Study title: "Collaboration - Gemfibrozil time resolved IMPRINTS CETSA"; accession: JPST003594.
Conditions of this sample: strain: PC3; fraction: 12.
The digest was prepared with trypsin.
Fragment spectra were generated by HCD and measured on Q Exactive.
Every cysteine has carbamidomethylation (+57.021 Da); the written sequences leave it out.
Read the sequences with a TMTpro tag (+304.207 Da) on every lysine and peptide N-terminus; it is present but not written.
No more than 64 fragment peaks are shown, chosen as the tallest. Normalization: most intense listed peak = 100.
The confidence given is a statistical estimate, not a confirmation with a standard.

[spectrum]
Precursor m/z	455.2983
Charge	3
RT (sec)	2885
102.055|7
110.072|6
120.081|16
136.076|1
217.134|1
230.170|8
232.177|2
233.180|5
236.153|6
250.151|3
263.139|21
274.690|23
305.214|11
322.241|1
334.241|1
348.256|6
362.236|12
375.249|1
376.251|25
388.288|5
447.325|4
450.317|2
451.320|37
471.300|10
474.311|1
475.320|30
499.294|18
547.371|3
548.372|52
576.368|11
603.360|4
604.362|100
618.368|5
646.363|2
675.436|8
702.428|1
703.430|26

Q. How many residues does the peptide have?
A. Length: 7 residues.

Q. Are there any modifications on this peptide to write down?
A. Nope.

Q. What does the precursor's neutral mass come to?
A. That works out to 1362.873 Da: (m/z − 1.00728) × 3.

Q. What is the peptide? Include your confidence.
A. {"AVEVLPK": 0.99}

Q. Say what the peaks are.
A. 451.320 -> y1; 548.372 -> y2; 274.690 -> y2²⁺; 376.251 -> b1; 475.320 -> b2; 604.362 -> b3; 703.430 -> b4; 348.256 -> a1; 447.325 -> a2; 576.368 -> a3; 675.436 -> a4; 102.055 -> immonium E; 305.214 -> intact tag

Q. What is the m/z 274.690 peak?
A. It is y2²⁺ at m/z 274.690: the last 2 residues (PK), charge 2+.

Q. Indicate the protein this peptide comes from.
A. Gelsolin (GSN, P06396), residues 578 to 584.

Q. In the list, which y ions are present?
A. y1 and y2.